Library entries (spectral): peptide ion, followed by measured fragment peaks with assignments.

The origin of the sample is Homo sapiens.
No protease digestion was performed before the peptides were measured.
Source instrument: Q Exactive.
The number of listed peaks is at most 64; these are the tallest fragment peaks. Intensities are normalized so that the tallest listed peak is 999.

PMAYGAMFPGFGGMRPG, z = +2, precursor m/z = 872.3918
mz:120.081 int:475 (immonium F)
mz:127.086 int:66
mz:129.102 int:242
mz:136.076 int:383 (immonium Y)
mz:153.102 int:338
mz:155.082 int:135 (y(2)-H2O)
mz:159.092 int:85
mz:171.077 int:62
mz:183.148 int:139
mz:197.129 int:72
mz:199.107 int:83
mz:201.105 int:375 (a(2))
mz:207.113 int:130 (AY-CO internal)
mz:211.144 int:77
mz:217.133 int:85 (FP-CO internal)
mz:223.107 int:106
mz:226.118 int:166
mz:227.102 int:98
mz:229.100 int:443 (b(2))
mz:233.129 int:121
mz:235.109 int:75 (AY internal)
mz:245.128 int:85 (FP internal)
mz:251.102 int:74
mz:257.095 int:119
mz:261.123 int:59
mz:292.131 int:59 (AYG internal)
mz:300.137 int:407 (b(3))
mz:318.144 int:88
mz:357.249 int:97
mz:367.196 int:60
mz:380.144 int:82
mz:409.209 int:68
mz:435.205 int:104
mz:563.266 int:65 (a(6))
mz:574.275 int:64 (y(6))
mz:591.259 int:103 (b(6))
mz:615.291 int:192
mz:623.307 int:167
mz:646.304 int:81
mz:686.307 int:99
mz:718.352 int:121
mz:778.366 int:95 (y(8))
mz:796.395 int:59
mz:858.391 int:109 (y(9)-NH3)
mz:863.478 int:98
mz:875.417 int:999 (y(9))
mz:923.453 int:58
mz:1001.479 int:67
mz:1019.184 int:64
mz:1022.490 int:420 (y(10))
mz:1153.531 int:173 (y(11))
mz:1154.545 int:193
mz:1155.530 int:106
mz:1224.570 int:240 (y(12))
mz:1281.591 int:739 (y(13))
mz:1332.669 int:99
mz:1360.694 int:62
mz:1386.698 int:63
mz:1404.679 int:64
mz:1444.655 int:552 (y(14))
mz:1515.693 int:431 (y(15))
mz:1517.686 int:179
mz:1518.656 int:222
mz:1666.847 int:120
Confidence: very strong

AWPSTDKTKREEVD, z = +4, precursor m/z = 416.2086
mz:116.035 int:46 (y(1)-H2O)
mz:116.071 int:72
mz:120.081 int:210
mz:129.102 int:336
mz:130.065 int:100
mz:132.081 int:538
mz:134.045 int:207 (y(1))
mz:139.087 int:45
mz:157.097 int:167
mz:158.084 int:79
mz:159.092 int:310 (immonium W)
mz:170.060 int:185
mz:171.076 int:57
mz:185.092 int:87
mz:185.107 int:101
mz:187.087 int:828
mz:189.087 int:48
mz:213.103 int:47
mz:226.119 int:81
mz:230.129 int:567 (a(2))
mz:235.106 int:47
mz:244.129 int:46
mz:258.124 int:214 (b(2))
mz:321.176 int:45
mz:331.165 int:44
mz:337.144 int:86
mz:401.161 int:82
mz:423.269 int:48
mz:544.293 int:52
mz:642.357 int:47
mz:644.342 int:54
mz:647.296 int:91 (y(5))
mz:685.303 int:67
mz:715.412 int:47
mz:743.408 int:89
mz:772.436 int:58
mz:775.394 int:175 (y(6))
mz:843.501 int:94
mz:858.434 int:71 (y(7)-H2O)
mz:865.383 int:93
mz:871.501 int:87
mz:876.441 int:312 (y(7))
mz:929.378 int:187
mz:955.456 int:46
mz:970.497 int:50
mz:986.525 int:156 (y(8)-H2O)
mz:1004.533 int:288 (y(8))
mz:1019.456 int:45
mz:1057.521 int:77
mz:1059.578 int:134
mz:1069.562 int:48
mz:1075.537 int:247
mz:1119.564 int:162 (y(9))
mz:1128.585 int:85
mz:1146.610 int:386
mz:1156.599 int:153
mz:1172.580 int:236
mz:1174.611 int:396
mz:1220.615 int:147 (y(10))
mz:1243.665 int:236
mz:1271.647 int:182
mz:1289.642 int:226 (y(11)-H2O)
mz:1307.644 int:999 (y(11))
mz:1404.693 int:241 (y(12))
Confidence: very strong

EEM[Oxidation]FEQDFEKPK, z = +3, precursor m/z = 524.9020
mz:110.072 int:195
mz:115.087 int:83
mz:116.071 int:176
mz:120.081 int:999 (immonium F)
mz:126.055 int:53
mz:129.103 int:659 (y(1)-H2O)
mz:130.051 int:47
mz:130.087 int:61 (y(1)-NH3)
mz:136.076 int:339
mz:147.113 int:102 (y(1))
mz:167.082 int:69
mz:171.077 int:83
mz:173.093 int:116
mz:173.129 int:56
mz:183.114 int:49
mz:183.150 int:97
mz:195.077 int:133
mz:211.144 int:59
mz:213.087 int:99
mz:226.155 int:188 (y(2)-H2O)
mz:231.097 int:68 (a(2))
mz:235.109 int:65 (DF-CO internal)
mz:240.099 int:82
mz:240.135 int:134
mz:241.082 int:84 (b(2)-H2O)
mz:244.166 int:484 (y(2))
mz:249.124 int:159 (FE-CO internal)
mz:257.125 int:82
mz:263.105 int:52 (DF internal)
mz:263.140 int:169
mz:267.117 int:62
mz:277.120 int:132 (FE internal)
mz:309.156 int:96
mz:324.120 int:61
mz:370.108 int:75
mz:372.262 int:172 (y(3))
mz:388.118 int:493 (b(3)-H2O)
mz:392.148 int:53 (DFE internal)
mz:396.077 int:60
mz:406.130 int:52 (b(3))
mz:412.222 int:49
mz:443.194 int:56
mz:451.233 int:66
mz:483.296 int:85 (y(4)-H2O)
mz:501.305 int:200 (y(4))
mz:504.258 int:65
mz:572.234 int:51
mz:599.367 int:82
mz:600.230 int:85
mz:627.366 int:93
mz:648.376 int:252 (y(5))
mz:669.334 int:108
mz:763.403 int:184 (y(6))
mz:772.322 int:56
mz:793.431 int:52
mz:855.487 int:118
mz:874.437 int:224 (y(7)-NH3)
mz:891.458 int:105 (y(7))
mz:952.542 int:88
mz:985.468 int:111
mz:1002.490 int:108 (y(8)-H2O)
mz:1167.575 int:57 (y(9))
mz:1663.792 int:90
mz:1760.861 int:48
Confidence: very strong

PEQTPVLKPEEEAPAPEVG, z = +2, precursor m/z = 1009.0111
mz:143.081 int:41
mz:155.081 int:54
mz:169.097 int:69 (AP internal)
mz:171.076 int:112
mz:197.129 int:60 (PV internal)
mz:199.108 int:326 (a(2))
mz:226.119 int:47
mz:227.102 int:999 (b(2))
mz:268.129 int:43
mz:286.140 int:41 (y(3)-H2O)
mz:298.176 int:66 (TPV internal)
mz:310.212 int:70 (PVL internal)
mz:326.171 int:318 (PEV internal)
mz:355.160 int:203 (b(3))
mz:356.142 int:53 (PEE internal)
mz:383.194 int:60 (y(4)-H2O)
mz:395.192 int:141 (PAPE internal)
mz:401.203 int:654 (y(4))
mz:421.207 int:43
mz:438.198 int:125 (b(4)-H2O)
mz:438.306 int:81 (PVLK internal)
mz:456.207 int:198 (b(4))
mz:485.187 int:42 (PEEE internal)
mz:494.262 int:71 (PAPEV internal)
mz:553.261 int:51 (b(5))
mz:556.220 int:112 (PEEEA internal)
mz:569.293 int:220 (y(6))
mz:634.319 int:60 (b(6)-H2O)
mz:652.330 int:95 (b(6))
mz:684.318 int:129
mz:724.314 int:69
mz:737.420 int:47 (a(7))
mz:747.404 int:100 (b(7)-H2O)
mz:765.416 int:165 (b(7))
mz:797.403 int:60
mz:852.411 int:112
mz:893.512 int:142 (b(8))
mz:922.484 int:56
mz:965.492 int:83
mz:993.528 int:171
mz:1049.498 int:41
mz:1061.600 int:49
mz:1079.542 int:92
mz:1124.519 int:45 (y(11))
mz:1125.511 int:60
mz:1161.617 int:171
mz:1232.622 int:58
mz:1234.609 int:59
mz:1248.642 int:56 (b(11))
mz:1253.615 int:54
mz:1262.649 int:53
mz:1377.688 int:99 (b(12))
mz:1387.712 int:52
mz:1388.696 int:78
mz:1420.732 int:54 (a(13))
mz:1431.727 int:49
mz:1448.724 int:412 (b(13))
mz:1532.667 int:63
mz:1545.776 int:67 (b(14))
mz:1561.816 int:127 (y(15))
mz:1563.806 int:43
mz:1588.822 int:118 (a(15))
mz:1598.798 int:146 (b(15)-H2O)
mz:1616.813 int:443 (b(15))
Confidence: very strong

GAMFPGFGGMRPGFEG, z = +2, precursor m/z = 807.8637
mz:115.087 int:29
mz:120.081 int:222 (immonium F)
mz:126.055 int:22
mz:127.087 int:38 (PG-CO internal)
mz:129.102 int:49
mz:136.076 int:69
mz:155.081 int:105 (PG internal)
mz:171.076 int:21
mz:183.149 int:19
mz:187.071 int:20 (y(2)-H2O)
mz:197.129 int:23
mz:199.108 int:23
mz:205.082 int:46 (y(2))
mz:211.144 int:20
mz:215.085 int:85
mz:217.134 int:25 (FP-CO internal)
mz:226.118 int:48
mz:227.102 int:64
mz:231.113 int:24
mz:245.128 int:43 (FP internal)
mz:251.122 int:29
mz:260.106 int:132 (b(3))
mz:302.134 int:164
mz:353.197 int:19
mz:356.143 int:20
mz:381.190 int:20
mz:392.193 int:19
mz:503.264 int:24
mz:506.223 int:35 (y(5))
mz:509.249 int:21
mz:510.236 int:30
mz:535.282 int:22
mz:553.300 int:40
mz:563.285 int:40
mz:581.288 int:26
mz:623.309 int:27
mz:662.325 int:24 (y(6))
mz:686.308 int:21
mz:703.336 int:40
mz:716.323 int:77
mz:723.068 int:19
mz:829.481 int:24
mz:850.386 int:66 (y(8))
mz:855.485 int:54
mz:856.468 int:21
mz:907.408 int:208 (y(9))
mz:952.542 int:89
mz:953.518 int:29
mz:1035.565 int:27
mz:1049.591 int:52
mz:1050.581 int:30
mz:1054.472 int:85 (y(10))
mz:1111.500 int:268 (y(11))
mz:1133.521 int:27
mz:1190.533 int:35 (y(12)-H2O)
mz:1208.553 int:999 (y(12))
mz:1243.604 int:27
mz:1296.615 int:22
mz:1329.698 int:21
mz:1355.608 int:42 (y(13))
mz:1357.681 int:21
mz:1543.869 int:77
mz:1544.872 int:136
mz:1614.850 int:94
Confidence: very strong